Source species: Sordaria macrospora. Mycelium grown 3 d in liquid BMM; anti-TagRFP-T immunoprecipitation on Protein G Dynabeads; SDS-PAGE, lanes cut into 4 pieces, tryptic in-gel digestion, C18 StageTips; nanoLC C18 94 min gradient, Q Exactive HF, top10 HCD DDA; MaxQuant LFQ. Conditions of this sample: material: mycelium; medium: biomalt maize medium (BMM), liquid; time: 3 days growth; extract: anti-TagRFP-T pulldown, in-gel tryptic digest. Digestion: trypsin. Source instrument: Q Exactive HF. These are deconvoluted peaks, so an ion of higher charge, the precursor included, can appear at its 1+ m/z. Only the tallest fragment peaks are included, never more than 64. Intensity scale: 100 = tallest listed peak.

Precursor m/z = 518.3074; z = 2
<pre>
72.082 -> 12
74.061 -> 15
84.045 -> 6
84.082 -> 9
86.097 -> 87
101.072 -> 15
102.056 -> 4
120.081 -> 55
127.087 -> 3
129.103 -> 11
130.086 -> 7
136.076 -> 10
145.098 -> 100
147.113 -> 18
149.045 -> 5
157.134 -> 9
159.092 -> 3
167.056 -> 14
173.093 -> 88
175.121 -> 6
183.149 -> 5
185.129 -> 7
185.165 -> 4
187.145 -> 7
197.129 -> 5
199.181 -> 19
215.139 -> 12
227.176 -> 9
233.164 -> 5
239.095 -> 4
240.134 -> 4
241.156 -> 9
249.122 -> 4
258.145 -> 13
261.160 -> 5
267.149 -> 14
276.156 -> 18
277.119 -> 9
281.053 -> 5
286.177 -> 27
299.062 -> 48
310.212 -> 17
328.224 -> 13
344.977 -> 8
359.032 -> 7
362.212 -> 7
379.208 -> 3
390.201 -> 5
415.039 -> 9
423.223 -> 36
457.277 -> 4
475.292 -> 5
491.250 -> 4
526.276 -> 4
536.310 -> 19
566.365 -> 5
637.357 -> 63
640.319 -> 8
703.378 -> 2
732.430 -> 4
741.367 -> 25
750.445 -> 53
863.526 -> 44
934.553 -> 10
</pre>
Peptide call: TALLTLFEK (0.99)
Molecular formula: C49H82N10O14
Calculated monoisotopic mass: 1034.6012 Da
Precursor mass error: -0.9 ppm
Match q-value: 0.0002
Source protein: Signal recognition particle receptor subunit beta (SMACR_09603, A0A8S8ZKY3)
Residues: 100-108
Organism: Sordaria macrospora
Neutral mass: 1034.600 Da
Order not shown by the fragments: T1-A2
Ions assigned: y1 147.113, y2 276.156, y3 423.223, y4 536.310, y5 637.357, y6 750.445, y7 863.526, b2 173.093, b3 286.177, y1-H2O 129.103, y1-NH3 130.086, y2-H2O 258.145, y6-H2O 732.430, a1 74.061, a2 145.098, int. AL-CO 157.134, int. AL 185.129, int. LT-CO 187.145, int. LT-H2O 197.129, int. LL-CO 199.181, int. LT 215.139, int. LL 227.176, int. LF-CO 233.164, int. FE-CO 249.122, int. LF 261.160, int. FE 277.119, int. LLT-H2O 310.212, int. LLT 328.224, int. LFE 390.201, int. LTLF 475.292, int. TLFE 491.250, immonium E-H2O 84.045, immonium K-NH3 84.082, immonium L/I 86.097, immonium E 102.056, immonium F 120.081